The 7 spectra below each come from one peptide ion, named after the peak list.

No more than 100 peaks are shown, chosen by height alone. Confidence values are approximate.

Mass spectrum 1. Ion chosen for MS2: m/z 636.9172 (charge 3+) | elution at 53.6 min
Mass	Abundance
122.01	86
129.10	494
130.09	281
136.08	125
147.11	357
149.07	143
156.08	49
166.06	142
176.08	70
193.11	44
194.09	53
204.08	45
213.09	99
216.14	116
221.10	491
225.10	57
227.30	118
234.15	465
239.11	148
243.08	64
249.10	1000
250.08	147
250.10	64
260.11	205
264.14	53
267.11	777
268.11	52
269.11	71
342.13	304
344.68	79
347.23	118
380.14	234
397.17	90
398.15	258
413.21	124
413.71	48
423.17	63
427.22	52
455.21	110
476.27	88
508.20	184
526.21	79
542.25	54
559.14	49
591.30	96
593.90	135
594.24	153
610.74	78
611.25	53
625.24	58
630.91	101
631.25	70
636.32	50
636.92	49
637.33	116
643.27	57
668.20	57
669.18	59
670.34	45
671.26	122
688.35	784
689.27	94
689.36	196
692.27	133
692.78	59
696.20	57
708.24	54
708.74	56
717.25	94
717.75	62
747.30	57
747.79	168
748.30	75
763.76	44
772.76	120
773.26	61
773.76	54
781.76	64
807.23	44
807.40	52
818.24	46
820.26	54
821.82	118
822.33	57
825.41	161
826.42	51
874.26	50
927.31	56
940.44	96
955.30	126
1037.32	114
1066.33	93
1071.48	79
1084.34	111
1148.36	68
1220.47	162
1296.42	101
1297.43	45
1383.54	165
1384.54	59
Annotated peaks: 147.11 [y(1)], 234.15 [y(2)], 347.23 [y(3)], 476.27 [y(4)], 591.30 [y(5)], 688.35 [y(6)], 344.68 [y(6)++], 825.41 [y(7)], 413.21 [y(7)++], 940.44 [y(8)], 1071.48 [y(9)], 1220.47 [y(10)], 610.74 [y(10)++], 1383.54 [y(11)], 692.27 [y(11)++], 821.82 [y(13)++], 593.90 [y(14)+++], 267.11 [b(2)], 398.15 [b(3)], 526.21 [b(4)], 689.27 [b(5)], 1084.34 [b(8)], 717.25 [b(11)++], 781.76 [b(12)++], 129.10 [y(1)-H2O], 130.09 [y(1)-NH3], 216.14 [y(2)-H2O], 670.34 [y(6)-H2O], 807.40 [y(7)-H2O], 747.30 [y(12)-H2O++], 747.79 [y(12)-NH3++], 249.10 [b(2)-H2O], 380.14 [b(3)-H2O], 508.20 [b(4)-H2O], 671.26 [b(5)-H2O], 820.26 [b(6)-H2O], 1066.33 [b(8)-H2O], 708.24 [b(11)-H2O++], 772.76 [b(12)-H2O++], 239.11 [a(2)], 630.91 [p-H2O+++], 636.92 [p+++], 213.09 [internal PD], 260.11 [internal MQ], 269.11 [internal HM], 342.13 [internal PDE], 397.17 [internal HMQ], 423.17 [internal MQY], 455.21 [internal PDEI], 542.25 [internal PDEIS], 559.14 [internal YC[Methylthio]MD], 136.08 [immonium Y], 250.10 [b(2)-H2O isotope], 268.11 [b(2) isotope], 413.71 [y(7)++ isotope], 594.24 [y(14)+++ isotope], 611.25 [y(10)++ isotope], 631.25 [p-H2O+++ isotope], 689.36 [y(6) isotope], 692.78 [y(11)++ isotope], 708.74 [b(11)-H2O++ isotope], 717.75 [b(11)++ isotope], 748.30 [y(12)-NH3++ isotope], 773.26 [b(12)-H2O++ isotope], 773.76 [b(12)-H2O++ 2nd isotope], 822.33 [y(13)++ isotope], 826.42 [y(7) isotope], 1384.54 [y(11) isotope]
Top candidate: EHMQYC[Methylthio]MDHPDEISK
Reliability: very strong
PTMs: methylthio (MMTS) blocking on C6
Chemical formula: C78H117N21O27S4
Matched intensity: 79%
Cleavages seen: 14 of 14
Neutral mass: 1907.730 Da

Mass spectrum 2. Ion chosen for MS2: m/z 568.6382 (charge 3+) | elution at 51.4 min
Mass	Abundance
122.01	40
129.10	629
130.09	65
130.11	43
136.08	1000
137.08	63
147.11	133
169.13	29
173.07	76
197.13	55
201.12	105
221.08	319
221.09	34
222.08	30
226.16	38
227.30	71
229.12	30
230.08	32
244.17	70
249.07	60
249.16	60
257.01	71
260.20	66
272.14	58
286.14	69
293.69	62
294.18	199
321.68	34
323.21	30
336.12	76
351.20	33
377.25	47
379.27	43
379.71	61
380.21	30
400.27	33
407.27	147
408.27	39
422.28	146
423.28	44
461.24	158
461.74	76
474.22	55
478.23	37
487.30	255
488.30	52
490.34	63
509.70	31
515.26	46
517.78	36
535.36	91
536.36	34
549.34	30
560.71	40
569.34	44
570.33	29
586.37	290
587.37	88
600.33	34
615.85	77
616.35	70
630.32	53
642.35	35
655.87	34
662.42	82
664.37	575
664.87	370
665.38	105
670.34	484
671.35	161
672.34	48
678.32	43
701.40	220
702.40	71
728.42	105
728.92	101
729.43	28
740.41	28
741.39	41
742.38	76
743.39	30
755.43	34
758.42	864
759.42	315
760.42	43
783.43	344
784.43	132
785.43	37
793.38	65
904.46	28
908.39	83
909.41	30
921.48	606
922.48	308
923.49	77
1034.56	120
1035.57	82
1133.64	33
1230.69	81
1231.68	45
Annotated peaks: 147.11 [y(1)], 244.17 [y(2)], 400.27 [y(3)], 487.30 [y(4)], 586.37 [y(5)], 293.69 [y(5)++], 701.40 [y(6)], 351.20 [y(6)++], 758.42 [y(7)], 379.71 [y(7)++], 921.48 [y(8)], 461.24 [y(8)++], 1034.56 [y(9)], 517.78 [y(9)++], 1133.64 [y(10)], 1230.69 [y(11)], 615.85 [y(11)++], 664.37 [y(12)++], 728.42 [y(13)++], 249.07 [b(2)], 474.22 [b(4)], 286.14 [b(5)++], 670.34 [b(6)], 783.43 [b(7)], 129.10 [y(1)-H2O], 130.09 [y(1)-NH3], 226.16 [y(2)-H2O], 740.41 [y(7)-H2O], 741.39 [y(7)-NH3], 904.46 [y(8)-NH3], 122.01 [a(1)], 221.08 [a(2)], 642.35 [a(6)], 755.43 [a(7)], 169.13 [internal PV-CO], 197.13 [internal PV], 221.09 [internal YG], 294.18 [internal PPV], 323.21 [internal KPP], 336.12 [internal YGD], 407.27 [internal PPVI], 422.28 [internal VKPP], 570.33 [internal PPVIY], 136.08 [immonium Y], 130.11 [y(1)-H2O isotope], 137.08 [immonium Y isotope], 222.08 [a(2) isotope], 380.21 [y(7)++ isotope], 408.27 [internal PPVI isotope], 423.28 [internal VKPP isotope], 461.74 [y(8)++ isotope], 488.30 [y(4) isotope], 587.37 [y(5) isotope], 616.35 [y(11)++ isotope], 664.87 [y(12)++ isotope], 665.38 [y(12)++ 2nd isotope], 671.35 [b(6) isotope], 702.40 [y(6) isotope], 728.92 [y(13)++ isotope], 729.43 [y(13)++ 2nd isotope], 759.42 [y(7) isotope], 760.42 [y(7) 2nd isotope], 784.43 [b(7) isotope], 785.43 [b(7) 2nd isotope], 922.48 [y(8) isotope], 923.49 [y(8) 2nd isotope], 1035.57 [y(9) isotope], 1231.68 [y(11) isotope]
Top candidate: C[Methylthio]VKPPVIYGDVSRPK
Reliability: very strong
PTMs: methylthio (MMTS) blocking on C1
Chemical formula: C76H126N20O20S2
Matched intensity: 86%
Cleavages seen: 13 of 14
Neutral mass: 1702.893 Da

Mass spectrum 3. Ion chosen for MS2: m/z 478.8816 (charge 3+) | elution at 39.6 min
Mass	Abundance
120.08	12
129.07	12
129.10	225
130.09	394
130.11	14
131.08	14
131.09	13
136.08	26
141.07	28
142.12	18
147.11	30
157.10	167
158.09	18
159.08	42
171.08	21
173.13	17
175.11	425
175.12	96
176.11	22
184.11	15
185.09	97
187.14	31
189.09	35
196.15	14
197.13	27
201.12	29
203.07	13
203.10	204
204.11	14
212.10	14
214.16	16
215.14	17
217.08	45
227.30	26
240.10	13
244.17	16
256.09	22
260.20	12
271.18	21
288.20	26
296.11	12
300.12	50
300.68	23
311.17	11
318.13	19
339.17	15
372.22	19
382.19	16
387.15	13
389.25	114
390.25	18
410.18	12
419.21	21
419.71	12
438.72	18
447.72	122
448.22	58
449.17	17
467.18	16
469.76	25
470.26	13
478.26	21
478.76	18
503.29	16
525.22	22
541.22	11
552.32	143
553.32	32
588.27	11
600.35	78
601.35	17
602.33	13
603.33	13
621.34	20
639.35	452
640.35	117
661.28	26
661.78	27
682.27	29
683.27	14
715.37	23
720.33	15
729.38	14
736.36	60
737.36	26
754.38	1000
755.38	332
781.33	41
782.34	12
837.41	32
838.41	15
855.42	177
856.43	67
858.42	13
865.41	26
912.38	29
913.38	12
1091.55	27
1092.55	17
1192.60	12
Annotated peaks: 147.11 [y(1)], 296.11 [y(2)], 682.27 [y(6)], 781.33 [y(7)], 912.38 [y(8)], 525.22 [y(9)++], 661.28 [y(12)++], 201.12 [b(2)], 129.10 [y(1)-H2O], 130.09 [y(1)-NH3], 173.13 [a(2)], 244.17 [a(3)], 130.11 [y(1)-H2O isotope], 131.09 [y(1)-NH3 isotope], 661.78 [y(12)++ isotope], 683.27 [y(6) isotope], 782.34 [y(7) isotope], 913.38 [y(8) isotope]
Top candidate: LSANHMVGTNNC[Methylthio]K
Reliability: strong
PTMs: methylthio (MMTS) blocking on C12
Chemical formula: C56H95N19O19S3
Matched intensity: 16%
Cleavages seen: 8 of 12
Neutral mass: 1433.623 Da

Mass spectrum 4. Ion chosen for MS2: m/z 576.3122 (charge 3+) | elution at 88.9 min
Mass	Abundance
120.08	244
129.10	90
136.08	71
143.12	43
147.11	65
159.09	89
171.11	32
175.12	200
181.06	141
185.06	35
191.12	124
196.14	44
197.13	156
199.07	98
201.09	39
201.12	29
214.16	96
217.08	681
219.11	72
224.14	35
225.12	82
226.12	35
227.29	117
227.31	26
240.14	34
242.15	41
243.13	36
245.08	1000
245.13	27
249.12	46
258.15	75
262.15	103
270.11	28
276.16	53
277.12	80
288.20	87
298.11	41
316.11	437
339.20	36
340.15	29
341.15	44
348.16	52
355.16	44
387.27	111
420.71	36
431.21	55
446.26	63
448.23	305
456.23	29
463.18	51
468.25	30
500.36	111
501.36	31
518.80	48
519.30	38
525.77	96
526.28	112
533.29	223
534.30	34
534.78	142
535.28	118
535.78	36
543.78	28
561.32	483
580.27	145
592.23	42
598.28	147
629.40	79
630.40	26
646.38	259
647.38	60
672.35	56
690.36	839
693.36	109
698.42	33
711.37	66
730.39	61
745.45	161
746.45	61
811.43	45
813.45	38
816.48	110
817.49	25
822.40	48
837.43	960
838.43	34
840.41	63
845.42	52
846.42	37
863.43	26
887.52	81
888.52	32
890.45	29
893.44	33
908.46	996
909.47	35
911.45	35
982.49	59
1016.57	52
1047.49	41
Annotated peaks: 147.11 [y(1)], 276.16 [y(2)], 446.26 [y(4)], 533.29 [y(5)], 646.38 [y(6)], 745.45 [y(7)], 816.48 [y(8)], 887.52 [y(9)], 1016.57 [y(10)], 258.15 [b(2)], 598.28 [b(6)], 711.37 [b(7)], 840.41 [b(8)], 420.71 [b(8)++], 911.45 [b(9)], 456.23 [b(9)++], 982.49 [b(10)], 129.10 [y(1)-H2O], 240.14 [b(2)-H2O], 355.16 [b(3)-H2O], 580.27 [b(6)-H2O], 693.36 [b(7)-H2O], 822.40 [b(8)-H2O], 893.44 [b(9)-H2O], 534.30 [y(5) isotope], 647.38 [y(6) isotope], 746.45 [y(7) isotope], 817.49 [y(8) isotope], 888.52 [y(9) isotope]
Top candidate: EKDPGAIEAAVLSGLEK
Reliability: very strong
PTMs: none
Chemical formula: C75H127N19O27
Matched intensity: 19%
Cleavages seen: 11 of 16
Neutral mass: 1725.915 Da

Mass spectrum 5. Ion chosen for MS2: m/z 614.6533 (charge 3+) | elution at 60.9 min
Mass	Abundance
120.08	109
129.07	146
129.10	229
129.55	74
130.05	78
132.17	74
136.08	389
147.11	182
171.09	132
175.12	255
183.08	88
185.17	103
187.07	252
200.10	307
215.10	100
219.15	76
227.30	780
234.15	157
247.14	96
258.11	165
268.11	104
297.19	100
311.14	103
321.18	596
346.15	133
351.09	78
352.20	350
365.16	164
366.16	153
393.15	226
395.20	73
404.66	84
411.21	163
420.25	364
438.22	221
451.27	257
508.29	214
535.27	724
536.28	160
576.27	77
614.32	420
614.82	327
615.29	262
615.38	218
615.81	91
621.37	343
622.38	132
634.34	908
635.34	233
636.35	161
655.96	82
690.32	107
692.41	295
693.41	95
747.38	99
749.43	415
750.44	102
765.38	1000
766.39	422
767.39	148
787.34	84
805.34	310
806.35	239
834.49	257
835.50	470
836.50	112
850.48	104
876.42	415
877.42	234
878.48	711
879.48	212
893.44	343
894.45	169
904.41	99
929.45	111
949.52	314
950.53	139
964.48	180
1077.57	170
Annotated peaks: 147.11 [y(1)], 234.15 [y(2)], 321.18 [y(3)], 420.25 [y(4)], 535.27 [y(5)], 634.34 [y(6)], 765.38 [y(7)], 893.44 [y(8)], 964.48 [y(9)], 352.20 [b(3)], 451.27 [b(4)], 508.29 [b(5)], 621.37 [b(6)], 692.41 [b(7)], 749.43 [b(8)], 878.48 [b(9)], 949.52 [b(10)], 1077.57 [b(11)], 129.10 [y(1)-H2O], 747.38 [y(7)-H2O], 876.42 [y(8)-NH3], 438.22 [y(8)-H2O++], 850.48 [a(9)], 129.07 [internal AG], 187.07 [internal GE], 200.10 [internal AQ], 215.10 [internal VD], 258.11 [internal AGE], 346.15 [internal MVD], 395.20 [internal THVG], 536.28 [y(5) isotope], 622.38 [b(6) isotope], 635.34 [y(6) isotope], 636.35 [y(6) 2nd isotope], 693.41 [b(7) isotope], 750.44 [b(8) isotope], 766.39 [y(7) isotope], 767.39 [y(7) 2nd isotope], 877.42 [y(8)-NH3 isotope], 879.48 [b(9) isotope], 894.45 [y(8) isotope], 950.53 [b(10) isotope]
Top candidate: LTHVGIAGEAQMVDVSSK
Reliability: very strong
PTMs: none
Chemical formula: C78H132N22O27S
Matched intensity: 64%
Cleavages seen: 15 of 17
Neutral mass: 1840.938 Da

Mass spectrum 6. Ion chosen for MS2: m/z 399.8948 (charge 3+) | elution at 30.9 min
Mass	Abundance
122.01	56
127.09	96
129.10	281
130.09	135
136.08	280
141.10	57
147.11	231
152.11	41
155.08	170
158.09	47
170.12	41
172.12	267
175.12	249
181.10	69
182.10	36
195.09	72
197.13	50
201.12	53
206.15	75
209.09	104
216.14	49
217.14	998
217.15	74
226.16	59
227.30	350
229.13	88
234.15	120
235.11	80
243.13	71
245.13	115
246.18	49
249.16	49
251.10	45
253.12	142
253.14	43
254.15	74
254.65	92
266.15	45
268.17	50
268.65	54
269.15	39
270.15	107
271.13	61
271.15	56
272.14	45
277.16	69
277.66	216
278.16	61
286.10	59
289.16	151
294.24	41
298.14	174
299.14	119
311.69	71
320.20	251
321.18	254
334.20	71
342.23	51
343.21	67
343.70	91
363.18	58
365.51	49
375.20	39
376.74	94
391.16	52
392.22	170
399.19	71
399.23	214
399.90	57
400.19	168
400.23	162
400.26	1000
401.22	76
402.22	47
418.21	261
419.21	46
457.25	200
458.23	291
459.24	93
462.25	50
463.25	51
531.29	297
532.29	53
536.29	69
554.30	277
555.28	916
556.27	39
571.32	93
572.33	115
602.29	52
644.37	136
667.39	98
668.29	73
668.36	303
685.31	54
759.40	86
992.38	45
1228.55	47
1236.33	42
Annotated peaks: 175.12 [y(1)], 289.16 [y(2)], 418.21 [y(3)], 531.29 [y(4)], 266.15 [y(4)++], 644.37 [y(5)], 759.40 [y(6)], 342.23 [b(3)], 554.30 [b(5)], 277.66 [b(5)++], 667.39 [b(6)], 334.20 [b(6)++], 158.09 [y(1)-NH3], 271.15 [y(2)-H2O], 272.14 [y(2)-NH3], 400.19 [y(3)-H2O], 536.29 [b(5)-H2O], 268.65 [b(5)-H2O++], 399.90 [p+++], 269.15 [b(5)-H2O++ isotope], 278.16 [b(5)++ isotope], 419.21 [y(3) isotope], 532.29 [y(4) isotope]
Top candidate: RKGPDLLENR
Reliability: very strong
PTMs: none
Chemical formula: C50H88N18O16
Matched intensity: 20%
Cleavages seen: 7 of 9
Neutral mass: 1196.663 Da

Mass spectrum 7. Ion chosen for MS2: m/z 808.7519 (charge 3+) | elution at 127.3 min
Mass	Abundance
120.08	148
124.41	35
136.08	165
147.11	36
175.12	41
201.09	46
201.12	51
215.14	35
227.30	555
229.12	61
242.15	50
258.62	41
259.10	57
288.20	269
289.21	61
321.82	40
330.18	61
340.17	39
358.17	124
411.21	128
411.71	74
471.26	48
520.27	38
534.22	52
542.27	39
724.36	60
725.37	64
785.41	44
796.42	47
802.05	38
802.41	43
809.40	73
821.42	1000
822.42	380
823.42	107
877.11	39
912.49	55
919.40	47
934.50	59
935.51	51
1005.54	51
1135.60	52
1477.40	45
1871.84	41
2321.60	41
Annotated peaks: 175.12 [y(1)], 288.20 [y(2)], 724.36 [y(6)], 821.42 [y(7)], 411.21 [y(7)++], 934.50 [y(8)], 1005.54 [y(9)], 259.10 [b(3)], 358.17 [b(4)], 471.26 [b(5)], 340.17 [b(4)-H2O], 796.42 [b(8)-NH3], 330.18 [a(4)], 201.09 [internal EA], 201.12 [internal VE-CO], 215.14 [internal TI], 229.12 [internal VE], 242.15 [internal LQ], 534.22 [internal PSSFD], 120.08 [immonium F], 136.08 [immonium Y], 289.21 [y(2) isotope], 411.71 [y(7)++ isotope], 822.42 [y(7) isotope], 823.42 [y(7) 2nd isotope], 935.51 [y(8) isotope]
Top candidate: GSNVLQTIYSGAVEAIPSSFDLR
Reliability: strong
PTMs: none
Chemical formula: C107H170N28O36
Matched intensity: 71%
Cleavages seen: 9 of 22
Neutral mass: 2423.234 Da

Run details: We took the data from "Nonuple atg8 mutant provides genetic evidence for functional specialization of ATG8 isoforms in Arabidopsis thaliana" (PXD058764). The origin of the sample is Arabidopsis thaliana. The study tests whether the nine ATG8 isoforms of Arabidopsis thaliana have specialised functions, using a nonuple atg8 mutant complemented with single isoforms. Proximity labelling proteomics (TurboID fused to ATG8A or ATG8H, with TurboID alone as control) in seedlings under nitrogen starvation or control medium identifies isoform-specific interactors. The sample: strain: Col-0; material: seedlings, 7-day-old; extract: streptavidin pull-down of biotinylated proteins, on-bead trypsin digest. Proteolytic enzyme: trypsin. Instrument used: Orbitrap Exploris 480. Fragmentation used: HCD.